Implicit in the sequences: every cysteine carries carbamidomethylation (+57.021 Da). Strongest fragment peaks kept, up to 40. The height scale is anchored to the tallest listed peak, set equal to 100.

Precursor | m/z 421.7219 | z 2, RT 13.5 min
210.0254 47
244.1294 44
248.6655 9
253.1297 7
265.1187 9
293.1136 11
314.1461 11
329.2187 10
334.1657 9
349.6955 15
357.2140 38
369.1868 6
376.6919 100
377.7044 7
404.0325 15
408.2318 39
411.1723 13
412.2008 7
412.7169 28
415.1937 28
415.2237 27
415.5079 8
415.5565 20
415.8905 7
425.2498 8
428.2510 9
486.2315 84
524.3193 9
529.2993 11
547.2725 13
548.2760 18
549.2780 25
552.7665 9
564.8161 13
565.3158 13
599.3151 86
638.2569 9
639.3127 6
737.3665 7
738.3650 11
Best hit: SGVIATSAH
Conf.: 99%
Calculated mass: 841.4294 Da
Neutral mass: 841.429 Da
Peaks accounted for: y6 599.3151; y5 486.2315; b3 244.1294; b4 357.2140; y4 415.1937; precursor-18^2+ 412.7169; y7^2+ 349.6955; y3 314.1461; b6 529.2993; a4 329.2187; b5 428.2510

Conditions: Species of origin: Staphylococcus aureus. The sample: strain: USA300 JE2; material: cells; medium: tryptic soy agar with 100 mM MgCl2; time: 24 h growth; extract: streptavidin enrichment of probe-labelled proteins. Proteins were proteolysed with trypsin. Measured on LTQ Orbitrap (CID).